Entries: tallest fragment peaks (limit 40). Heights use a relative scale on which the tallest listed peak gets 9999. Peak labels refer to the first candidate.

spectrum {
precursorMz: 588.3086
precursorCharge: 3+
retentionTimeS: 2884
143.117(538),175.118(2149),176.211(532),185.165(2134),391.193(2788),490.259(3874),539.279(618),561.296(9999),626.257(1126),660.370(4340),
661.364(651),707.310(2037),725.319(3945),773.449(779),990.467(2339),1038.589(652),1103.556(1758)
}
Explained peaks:
m/z 175.118: y1+
m/z 391.193: y3+
m/z 490.259: y4+
m/z 561.296: y5+
m/z 660.370: y6+
m/z 773.449: y7+
m/z 1038.589: y10+
m/z 626.257: b5+
m/z 725.319: b6+
m/z 990.467: b9+
m/z 1103.556: b10+
m/z 707.310: b6-H2O+
Suggested sequence: EDPFHVPPALVAVSER
Certainty: 99%
Alternatives: nothing close
Calculated mass: 1761.9050 Da | Intensity explained: 89% | Cleavages seen: 8 of 15 | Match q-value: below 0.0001 | From protein: Cytochrome P450 (RAM_03335, A0A9R0U625) | Position in protein: 27-42

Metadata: Derived from Amycolatopsis mediterranei S699. Sample details: material: cells. The digestion used trypsin. Spectrometer: Q Exactive.